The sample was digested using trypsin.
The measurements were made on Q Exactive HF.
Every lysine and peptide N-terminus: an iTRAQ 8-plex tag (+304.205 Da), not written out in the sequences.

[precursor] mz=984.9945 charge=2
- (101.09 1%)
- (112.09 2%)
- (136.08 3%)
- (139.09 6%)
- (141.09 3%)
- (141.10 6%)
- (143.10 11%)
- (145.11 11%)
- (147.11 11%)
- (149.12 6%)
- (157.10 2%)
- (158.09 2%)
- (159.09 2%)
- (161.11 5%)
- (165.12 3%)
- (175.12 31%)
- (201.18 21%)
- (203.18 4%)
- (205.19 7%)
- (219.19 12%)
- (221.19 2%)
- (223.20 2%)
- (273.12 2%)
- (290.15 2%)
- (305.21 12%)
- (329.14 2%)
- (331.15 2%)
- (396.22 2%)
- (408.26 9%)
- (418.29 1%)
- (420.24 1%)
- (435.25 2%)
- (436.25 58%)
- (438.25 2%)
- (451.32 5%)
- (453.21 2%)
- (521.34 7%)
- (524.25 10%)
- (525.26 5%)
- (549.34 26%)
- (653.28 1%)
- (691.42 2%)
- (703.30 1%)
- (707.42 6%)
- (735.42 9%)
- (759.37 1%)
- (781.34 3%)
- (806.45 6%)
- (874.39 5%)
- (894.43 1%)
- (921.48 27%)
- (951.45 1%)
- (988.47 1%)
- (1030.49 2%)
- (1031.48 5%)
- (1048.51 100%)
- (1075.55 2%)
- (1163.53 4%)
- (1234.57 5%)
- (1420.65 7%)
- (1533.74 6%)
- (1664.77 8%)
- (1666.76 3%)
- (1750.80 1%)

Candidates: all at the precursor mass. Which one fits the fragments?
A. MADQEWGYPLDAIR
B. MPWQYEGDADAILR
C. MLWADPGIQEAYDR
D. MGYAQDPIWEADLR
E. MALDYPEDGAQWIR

Pick C, MLWADPGIQEAYDR. Totals of matched b and y ions: 3 for A, 3 for B, 19 for C, 3 for D and 5 for E.

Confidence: confident
Ions assigned: 1048.51 y9, 436.25 b1, 175.12 y1, 921.48 b5, 549.34 b2, 305.21 whole tag, 524.25 y4, 408.26 a1, 735.42 b3, 521.34 a2, 1420.65 y12, 1533.74 y13, 806.45 b4, 707.42 a3, 1234.57 y11, 1031.48 y9-NH3, 1163.53 y10, 136.08 Imm-Y, 781.34 y6, 1030.49 y9-H2O, 158.09 y1-NH3, 329.14 internal-QEA, 396.22 internal-PGIQ, 159.09 Imm-W, 453.21 y3, 1075.55 b7, 290.15 y2, 112.09 Imm-R-NH3, 273.12 y2-NH3, 951.45 y8, 653.28 y5, 894.43 y7